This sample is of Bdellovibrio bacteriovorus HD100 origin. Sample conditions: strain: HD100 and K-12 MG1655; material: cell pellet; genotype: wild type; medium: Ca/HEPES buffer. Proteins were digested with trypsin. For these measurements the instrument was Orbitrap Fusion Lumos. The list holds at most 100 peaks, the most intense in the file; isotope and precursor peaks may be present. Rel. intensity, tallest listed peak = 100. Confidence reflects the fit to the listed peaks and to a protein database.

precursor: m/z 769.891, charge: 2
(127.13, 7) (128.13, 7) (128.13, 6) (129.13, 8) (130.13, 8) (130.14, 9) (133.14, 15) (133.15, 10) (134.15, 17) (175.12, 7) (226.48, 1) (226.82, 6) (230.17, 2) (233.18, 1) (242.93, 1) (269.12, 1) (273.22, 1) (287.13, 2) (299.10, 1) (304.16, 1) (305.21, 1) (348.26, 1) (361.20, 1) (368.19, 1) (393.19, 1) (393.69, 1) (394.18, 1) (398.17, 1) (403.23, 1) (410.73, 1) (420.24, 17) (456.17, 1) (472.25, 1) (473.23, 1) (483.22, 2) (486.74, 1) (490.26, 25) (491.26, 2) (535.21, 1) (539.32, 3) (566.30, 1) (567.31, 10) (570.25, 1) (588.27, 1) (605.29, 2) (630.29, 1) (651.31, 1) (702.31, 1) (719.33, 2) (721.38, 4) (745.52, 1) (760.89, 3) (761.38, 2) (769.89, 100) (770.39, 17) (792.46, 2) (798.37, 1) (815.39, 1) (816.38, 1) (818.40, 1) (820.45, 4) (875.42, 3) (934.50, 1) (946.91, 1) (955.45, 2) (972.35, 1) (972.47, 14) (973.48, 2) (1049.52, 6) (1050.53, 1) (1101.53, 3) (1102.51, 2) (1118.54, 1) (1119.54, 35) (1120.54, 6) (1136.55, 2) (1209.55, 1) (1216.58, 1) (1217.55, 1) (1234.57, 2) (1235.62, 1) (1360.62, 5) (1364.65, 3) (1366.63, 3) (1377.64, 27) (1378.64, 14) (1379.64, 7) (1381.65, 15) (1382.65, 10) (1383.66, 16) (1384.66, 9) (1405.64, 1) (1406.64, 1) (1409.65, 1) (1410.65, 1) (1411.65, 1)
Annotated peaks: 769.89 precursor++; 1119.54 y10; 490.26 y4; 134.15 reporter ion; 770.39 precursor++ iso1; 420.24 b1; 133.14 reporter ion; 972.47 y9; 133.15 reporter ion; 567.31 b2; 130.14 reporter ion; 130.13 reporter ion; 129.13 reporter ion; 128.13 reporter ion; 175.12 y1; 127.13 reporter ion; 1120.54 y10 iso1; 128.13 reporter ion; 1049.52 b7; 721.38 b4; 820.45 b5; 875.42 y8; 539.32 a2; 760.89 precursor-H2O++; 1101.53 y10-H2O; 483.22 int(PGVND); 605.29 y5; 955.45 y9-NH3; 973.48 y9 iso1; 1136.55 b8; 1102.51 y10-NH3; 719.33 y6; 792.46 a5; 491.26 y4 iso1; 761.38 precursor-NH3++; 287.13 y2-NH3; 305.21 whole tag; 1118.54 b8-H2O; 818.40 y7; 702.31 y6-NH3; 368.19 int(PGVN); 934.50 b6; 588.27 y5-NH3; 304.16 y2; 570.25 int(PGVNDS); 472.25 y4-H2O; 403.23 y3; 1050.53 b7 iso1; 486.74 y9++; 473.23 y4-NH3; 1235.62 b9
ID: [TMTpro]-DFPGVNDSVER
Conf.: 99%
Also possible: none
Chemical formula: C60[13C]7H104N16[15N]2O23; Cleavages seen: 10 of 10; From protein: Sigma factor sigB regulation protein rsbU (rsbU, Q6MKI6); Location: 573-583; Neutral mass: 1537.767 Da